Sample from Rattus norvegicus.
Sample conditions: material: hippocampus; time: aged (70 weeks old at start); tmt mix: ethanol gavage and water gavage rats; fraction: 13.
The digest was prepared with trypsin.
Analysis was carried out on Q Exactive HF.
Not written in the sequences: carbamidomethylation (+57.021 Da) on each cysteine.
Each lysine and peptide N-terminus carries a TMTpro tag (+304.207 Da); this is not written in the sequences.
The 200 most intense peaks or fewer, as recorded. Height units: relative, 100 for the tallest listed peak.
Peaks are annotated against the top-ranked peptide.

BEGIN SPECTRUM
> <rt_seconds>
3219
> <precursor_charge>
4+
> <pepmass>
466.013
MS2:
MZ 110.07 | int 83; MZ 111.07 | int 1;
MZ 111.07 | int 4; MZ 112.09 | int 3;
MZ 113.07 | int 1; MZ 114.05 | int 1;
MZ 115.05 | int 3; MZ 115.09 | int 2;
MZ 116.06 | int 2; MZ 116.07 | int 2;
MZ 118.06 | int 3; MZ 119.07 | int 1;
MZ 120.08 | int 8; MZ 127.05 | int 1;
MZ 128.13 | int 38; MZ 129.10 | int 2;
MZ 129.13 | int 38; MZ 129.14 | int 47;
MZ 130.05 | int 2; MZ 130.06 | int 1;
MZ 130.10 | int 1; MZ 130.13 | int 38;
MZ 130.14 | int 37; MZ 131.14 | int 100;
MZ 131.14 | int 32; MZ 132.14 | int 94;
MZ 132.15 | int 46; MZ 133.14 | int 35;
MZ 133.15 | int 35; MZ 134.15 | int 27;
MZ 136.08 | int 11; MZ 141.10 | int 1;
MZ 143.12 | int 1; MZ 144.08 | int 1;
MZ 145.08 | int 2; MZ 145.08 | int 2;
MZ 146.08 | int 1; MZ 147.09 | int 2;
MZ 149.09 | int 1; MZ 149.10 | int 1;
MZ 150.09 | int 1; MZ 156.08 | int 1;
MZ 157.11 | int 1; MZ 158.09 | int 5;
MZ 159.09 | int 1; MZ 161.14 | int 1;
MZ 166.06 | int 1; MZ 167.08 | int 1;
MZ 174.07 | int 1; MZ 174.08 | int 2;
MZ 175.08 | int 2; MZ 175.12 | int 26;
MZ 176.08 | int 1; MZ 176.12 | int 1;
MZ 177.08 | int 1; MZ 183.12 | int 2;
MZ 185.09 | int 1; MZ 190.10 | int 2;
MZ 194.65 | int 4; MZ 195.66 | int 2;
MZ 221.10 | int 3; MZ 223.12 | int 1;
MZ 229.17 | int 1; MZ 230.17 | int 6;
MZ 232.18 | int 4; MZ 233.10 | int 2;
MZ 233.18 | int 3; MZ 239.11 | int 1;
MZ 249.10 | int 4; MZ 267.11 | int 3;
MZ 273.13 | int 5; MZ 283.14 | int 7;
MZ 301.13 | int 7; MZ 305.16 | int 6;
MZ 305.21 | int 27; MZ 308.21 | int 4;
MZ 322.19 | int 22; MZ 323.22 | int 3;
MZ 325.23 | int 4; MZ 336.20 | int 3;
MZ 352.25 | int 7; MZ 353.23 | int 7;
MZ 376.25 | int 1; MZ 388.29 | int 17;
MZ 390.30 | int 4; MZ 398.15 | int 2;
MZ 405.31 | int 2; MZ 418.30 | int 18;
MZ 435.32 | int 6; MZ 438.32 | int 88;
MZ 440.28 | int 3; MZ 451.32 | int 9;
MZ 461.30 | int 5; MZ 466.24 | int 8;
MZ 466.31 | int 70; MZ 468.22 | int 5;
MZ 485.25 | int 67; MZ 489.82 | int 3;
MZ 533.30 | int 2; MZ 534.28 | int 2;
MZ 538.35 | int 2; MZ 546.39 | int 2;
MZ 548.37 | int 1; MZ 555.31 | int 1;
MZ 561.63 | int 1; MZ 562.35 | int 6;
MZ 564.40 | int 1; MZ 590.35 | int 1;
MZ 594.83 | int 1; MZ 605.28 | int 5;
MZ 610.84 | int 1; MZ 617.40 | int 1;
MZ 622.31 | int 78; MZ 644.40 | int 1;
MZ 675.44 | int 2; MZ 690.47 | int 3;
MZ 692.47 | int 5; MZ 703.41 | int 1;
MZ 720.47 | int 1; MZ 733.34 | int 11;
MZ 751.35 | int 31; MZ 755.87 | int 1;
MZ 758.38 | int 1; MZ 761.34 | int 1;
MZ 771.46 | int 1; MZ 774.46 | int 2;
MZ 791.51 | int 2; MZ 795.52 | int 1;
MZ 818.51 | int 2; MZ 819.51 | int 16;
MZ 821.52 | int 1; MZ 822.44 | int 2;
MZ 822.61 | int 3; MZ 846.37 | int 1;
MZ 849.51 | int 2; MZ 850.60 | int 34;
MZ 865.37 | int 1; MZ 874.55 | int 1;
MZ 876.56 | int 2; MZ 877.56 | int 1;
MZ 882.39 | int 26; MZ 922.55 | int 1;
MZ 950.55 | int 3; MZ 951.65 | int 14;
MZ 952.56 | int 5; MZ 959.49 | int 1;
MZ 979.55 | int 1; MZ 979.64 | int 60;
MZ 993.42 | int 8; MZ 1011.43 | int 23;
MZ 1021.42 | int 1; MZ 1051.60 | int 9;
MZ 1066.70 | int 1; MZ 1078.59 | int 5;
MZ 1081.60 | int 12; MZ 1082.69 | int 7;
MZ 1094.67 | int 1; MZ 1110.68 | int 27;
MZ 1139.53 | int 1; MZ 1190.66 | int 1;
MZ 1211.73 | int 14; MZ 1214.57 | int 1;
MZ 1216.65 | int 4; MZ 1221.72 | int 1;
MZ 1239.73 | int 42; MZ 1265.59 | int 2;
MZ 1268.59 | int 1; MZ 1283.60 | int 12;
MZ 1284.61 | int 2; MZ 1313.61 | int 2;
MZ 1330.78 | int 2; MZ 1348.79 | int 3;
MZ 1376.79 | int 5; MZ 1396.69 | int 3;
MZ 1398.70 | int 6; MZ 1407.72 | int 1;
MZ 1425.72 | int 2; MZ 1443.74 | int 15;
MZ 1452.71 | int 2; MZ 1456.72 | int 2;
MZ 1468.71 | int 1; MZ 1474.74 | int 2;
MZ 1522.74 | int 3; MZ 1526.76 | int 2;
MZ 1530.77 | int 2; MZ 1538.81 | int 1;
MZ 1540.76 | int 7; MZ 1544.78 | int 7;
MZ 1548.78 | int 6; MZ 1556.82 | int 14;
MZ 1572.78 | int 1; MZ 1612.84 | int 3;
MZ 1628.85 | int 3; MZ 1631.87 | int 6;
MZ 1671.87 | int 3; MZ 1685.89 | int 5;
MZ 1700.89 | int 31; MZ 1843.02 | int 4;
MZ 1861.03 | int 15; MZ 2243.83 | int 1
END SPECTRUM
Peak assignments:
imm H: 110.07
imm H isotope: 111.07
imm R-NH3: 112.09
imm F: 120.08
reporter ion: 128.13
reporter ion: 129.13
reporter ion: 129.14
reporter ion: 130.13
reporter ion: 130.14
reporter ion: 131.14
reporter ion: 131.14
reporter ion: 132.14
reporter ion: 132.15
reporter ion: 133.14
reporter ion: 133.15
reporter ion: 134.15
imm Y: 136.08
y1-H2O: 157.11
y1-NH3: 158.09
y1: 175.12
y1 isotope: 176.12
internal-EH-CO: 239.11
internal-EH-H2O: 249.10
internal-EH: 267.11
internal-HY-CO: 273.13
internal-HY: 301.13
y2-NH3: 305.16
intact tag: 305.21
y2: 322.19
a1: 390.30
internal-MEH: 398.15
b1: 418.30
y3-NH3: 468.22
y3: 485.25
internal-KE: 562.35
y4-NH3: 605.28
y4: 622.31
y5-H2O: 733.34
y5: 751.35
internal-KEME: 822.44
a2: 822.61
b2: 850.60
y6-NH3: 865.37
y6: 882.39
a3: 951.65
b3: 979.64
y7-H2O: 993.42
y7: 1011.43
a4: 1082.69
b4: 1110.68
a5: 1211.73
b5-H2O: 1221.72
b5: 1239.73
a6: 1348.79
b6: 1376.79
y8-H2O: 1425.72
y8: 1443.74
precursor: 1861.03
Leading candidate: LKEMEHYFR (confident)
Mods: only the fixed ones | Calculated mass: 1860.0213 Da | Bonds covered: 8 of 8 | Species: Rattus norvegicus | Observed mass: 1860.023 Da | Stretches of unproven order: none